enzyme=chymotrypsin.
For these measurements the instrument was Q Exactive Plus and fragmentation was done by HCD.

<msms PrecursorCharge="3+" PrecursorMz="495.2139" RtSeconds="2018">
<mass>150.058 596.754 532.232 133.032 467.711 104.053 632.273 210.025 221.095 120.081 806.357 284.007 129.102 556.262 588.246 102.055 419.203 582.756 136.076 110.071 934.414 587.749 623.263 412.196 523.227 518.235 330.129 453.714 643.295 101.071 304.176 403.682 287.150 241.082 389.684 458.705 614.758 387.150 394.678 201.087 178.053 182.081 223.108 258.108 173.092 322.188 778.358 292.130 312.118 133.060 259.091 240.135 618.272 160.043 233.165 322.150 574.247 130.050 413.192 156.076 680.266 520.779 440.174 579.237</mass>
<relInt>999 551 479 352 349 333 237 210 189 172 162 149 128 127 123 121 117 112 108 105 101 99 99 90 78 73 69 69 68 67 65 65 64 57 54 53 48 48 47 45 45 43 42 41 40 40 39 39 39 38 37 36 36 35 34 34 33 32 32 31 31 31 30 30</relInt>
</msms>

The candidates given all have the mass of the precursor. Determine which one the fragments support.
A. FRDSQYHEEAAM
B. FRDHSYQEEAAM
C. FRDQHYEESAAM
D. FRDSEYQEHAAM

B

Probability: 0.99
Marked peaks:
mz,ion
101.071,immonium Q
102.055,immonium E
104.053,immonium M
110.071,immonium H
120.081,immonium F
136.076,immonium Y
150.058,y1
173.092,internal EA-CO
201.087,internal EA
221.095,y2
241.082,internal EE-H2O
258.108,internal QE
259.091,internal EE
287.150,b2-NH3
292.130,y3
304.176,b2
312.118,internal EEA-H2O
322.150,b5 2+
330.129,internal EEA
387.150,internal QEE
394.678,b6-H2O 2+
403.682,b6 2+
419.203,b3
458.705,b7-H2O 2+
467.711,b7 2+
523.227,b8-H2O 2+
532.232,b8 2+
556.262,b4
587.749,b9-H2O 2+
588.246,b9-NH3 2+
596.754,b9 2+
623.263,b10-H2O 2+
632.273,b10 2+
643.295,b5
778.358,a6
806.357,b6
934.414,b7